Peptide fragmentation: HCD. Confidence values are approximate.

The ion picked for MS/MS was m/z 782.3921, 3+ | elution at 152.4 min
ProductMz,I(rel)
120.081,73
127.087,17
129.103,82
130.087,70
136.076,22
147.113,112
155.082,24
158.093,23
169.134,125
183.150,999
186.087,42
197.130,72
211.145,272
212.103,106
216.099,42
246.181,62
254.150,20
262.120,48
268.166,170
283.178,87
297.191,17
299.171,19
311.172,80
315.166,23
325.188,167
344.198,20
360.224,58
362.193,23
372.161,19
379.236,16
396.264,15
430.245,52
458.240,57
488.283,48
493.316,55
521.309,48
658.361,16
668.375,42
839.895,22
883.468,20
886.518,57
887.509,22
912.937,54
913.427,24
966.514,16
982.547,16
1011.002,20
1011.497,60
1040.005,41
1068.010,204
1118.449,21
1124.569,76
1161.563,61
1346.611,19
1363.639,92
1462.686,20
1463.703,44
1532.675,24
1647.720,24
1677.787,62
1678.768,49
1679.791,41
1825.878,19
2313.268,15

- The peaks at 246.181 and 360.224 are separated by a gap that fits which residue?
  A gap of 114.043 fits asparagine (N), residue mass 114.043.

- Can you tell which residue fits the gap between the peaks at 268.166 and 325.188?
  The gap equals 57.022 and corresponds to glycine (G), which has a residue mass of 57.021.

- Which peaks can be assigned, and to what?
  * 147.113 = y1
* 246.181 = y2
* 360.224 = y3
* 488.283 = y4
* 886.518 = y7
* 1161.563 = y9
* 1363.639 = y11
* 1462.686 = y12
* 1677.787 = y14
* 912.937 = y15^2
* 1011.002 = y17^2
* 1068.010 = y19^2
* 1124.569 = y20^2
* 211.145 = b2
* 268.166 = b3
* 325.188 = b4
* 521.309 = b6
* 668.375 = b7
* 883.468 = b9
* 982.547 = b10
* 129.103 = y1-18
* 130.087 = y1-17
* 1346.611 = y11-17
* 183.150 = a2
* 297.191 = a4
* 493.316 = a6
* 127.087 = GP-28 internal
* 155.082 = GP internal
* 169.134 = PV-28 internal
* 197.130 = PV internal
* 212.103 = GGP internal
* 216.099 = SQ internal
* 254.150 = GPV internal
* 311.172 = GGPV internal
* 315.166 = SQV internal
* 344.198 = PVF internal
* 658.361 = PVFSQV internal
* 120.081 = imm. F

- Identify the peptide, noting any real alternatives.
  {"PLGGPVFSQVSDC(cam)DRLEQNVK": 0.99}

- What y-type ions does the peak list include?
  y1, y2, y3, y4, y7, y9, y11, y12, y14, y15, y17, y19 and y20.

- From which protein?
  FAST kinase domain-containing protein 3, mitochondrial (FASTKD3, Q14CZ7), residues 75 to 95.